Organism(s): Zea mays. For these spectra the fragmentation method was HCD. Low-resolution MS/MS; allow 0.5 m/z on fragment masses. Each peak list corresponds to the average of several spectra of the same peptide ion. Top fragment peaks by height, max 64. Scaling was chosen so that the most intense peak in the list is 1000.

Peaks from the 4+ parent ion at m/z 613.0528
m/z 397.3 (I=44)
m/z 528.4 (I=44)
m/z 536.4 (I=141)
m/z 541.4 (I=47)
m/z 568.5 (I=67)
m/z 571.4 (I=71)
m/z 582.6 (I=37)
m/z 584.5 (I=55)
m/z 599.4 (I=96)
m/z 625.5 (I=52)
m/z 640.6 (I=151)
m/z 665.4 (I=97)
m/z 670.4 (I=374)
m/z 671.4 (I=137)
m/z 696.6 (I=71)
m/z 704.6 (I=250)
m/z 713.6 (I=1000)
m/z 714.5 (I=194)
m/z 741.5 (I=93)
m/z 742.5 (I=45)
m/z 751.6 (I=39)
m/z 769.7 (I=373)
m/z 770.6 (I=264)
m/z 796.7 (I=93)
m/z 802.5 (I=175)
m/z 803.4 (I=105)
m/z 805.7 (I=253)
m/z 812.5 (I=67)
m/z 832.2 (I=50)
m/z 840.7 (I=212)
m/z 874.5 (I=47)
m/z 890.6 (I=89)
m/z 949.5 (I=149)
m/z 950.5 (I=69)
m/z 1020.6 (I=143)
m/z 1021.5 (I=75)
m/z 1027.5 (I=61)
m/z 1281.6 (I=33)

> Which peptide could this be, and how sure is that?
IEEGVAAVAALGSGGFAFHEHHDK (confidence 99%)

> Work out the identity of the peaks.
  528.4 b5
  536.4 y4
  541.4 b12(2+)
  571.4 a6
  584.5 y9(2+)
  599.4 b6
  665.4 y5
  670.4 b7
  671.4 b7 isotope
  704.6 y13-H2O(2+)
  713.6 y13(2+)
  741.5 a8
  769.7 y14(2+)
  796.7 y15-H2O(2+)
  802.5 y6
  803.4 y6 isotope
  805.7 y15(2+)
  812.5 a9
  832.2 y16-H2O(2+)
  840.7 b9 or y16(2+)
  890.6 y17(2+)
  949.5 y7
  950.5 y7 isotope
  1020.6 y8
  1021.5 y8 isotope
  1281.6 y11